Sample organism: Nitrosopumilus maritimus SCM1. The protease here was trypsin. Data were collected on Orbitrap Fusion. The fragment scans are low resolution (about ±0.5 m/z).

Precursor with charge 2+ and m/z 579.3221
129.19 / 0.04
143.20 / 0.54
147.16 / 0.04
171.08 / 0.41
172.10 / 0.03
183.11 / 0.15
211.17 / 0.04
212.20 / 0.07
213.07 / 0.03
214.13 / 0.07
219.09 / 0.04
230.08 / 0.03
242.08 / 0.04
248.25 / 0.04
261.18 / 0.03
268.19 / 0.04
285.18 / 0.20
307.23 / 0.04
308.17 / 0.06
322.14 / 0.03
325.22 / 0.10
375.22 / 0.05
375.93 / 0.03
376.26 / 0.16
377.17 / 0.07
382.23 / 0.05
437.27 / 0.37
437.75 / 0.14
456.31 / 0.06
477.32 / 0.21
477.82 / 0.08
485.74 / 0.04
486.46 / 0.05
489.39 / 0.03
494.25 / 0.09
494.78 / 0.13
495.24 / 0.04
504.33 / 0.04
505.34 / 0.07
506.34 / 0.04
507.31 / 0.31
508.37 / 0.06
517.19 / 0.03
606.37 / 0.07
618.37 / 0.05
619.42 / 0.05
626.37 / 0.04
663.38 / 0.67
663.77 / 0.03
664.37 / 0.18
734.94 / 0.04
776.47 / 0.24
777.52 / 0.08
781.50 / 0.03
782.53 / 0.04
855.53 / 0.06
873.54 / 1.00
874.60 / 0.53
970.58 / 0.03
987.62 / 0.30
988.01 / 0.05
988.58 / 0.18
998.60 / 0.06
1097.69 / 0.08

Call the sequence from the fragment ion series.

Converting the precursor at m/z 579.3221 (2+) to neutral mass gives 1156.630 Da.

y fragments, read from the C-terminus, starting with one water and one proton (19.018):
y1 147.16: +128.14 = K/Q
y2 248.25: +101.09 = T
y? 376.26: +128.01 = a gap that may be K/Q, or A + G (this step gives no order)
y? 507.31: +131.05 = M
y? 606.37: +99.06 = V
y? 663.38: +57.01 = G
y? 776.47: +113.09 = L/I
y? 873.54: +97.07 = P
y? 987.62: +114.08 = N
End of the y ladder to MH+: 170.02 = a gap that may be A + V, or G + L/I (this step gives no order)

Stepping through the b ions from the N-terminus, beginning from a proton (1.007):
b2 171.08: +170.07 = a gap that may be A + V, or G + L/I (this step gives no order)
b3 285.18: +114.10 = N
b4 382.23: +97.05 = P
b? 782.53: +400.30 = residues not identified by this step

Combined: {170.07}NPLGVM{128.01}T(K/Q). These steps give only the mass of each gap. Leu and Ile weigh the same, so both are written L.

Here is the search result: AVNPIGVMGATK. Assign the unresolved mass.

170.07 = AV (calculated 170.106)
128.01 = GA (calculated 128.059)
Calculated mass 1156.627 Da; observed 1156.630 Da.

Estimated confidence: 99%
Ions assigned: 147.16 [y1], 248.25 [y2], 376.26 [y4], 507.31 [y5], 606.37 [y6], 663.38 [y7], 776.47 [y8], 873.54 [y9], 437.27 [y9++], 987.62 [y10], 494.25 [y10++], 171.08 [b2], 285.18 [b3], 382.23 [b4], 782.53 [b8], 129.19 [y1-H2O], 855.53 [y9-H2O], 970.58 [y10-NH3], 268.19 [b3-NH3], 477.32 [b5-H2O], 143.20 [a2], 508.37 [y5 13C], 777.52 [y8 13C], 874.60 [y9 13C]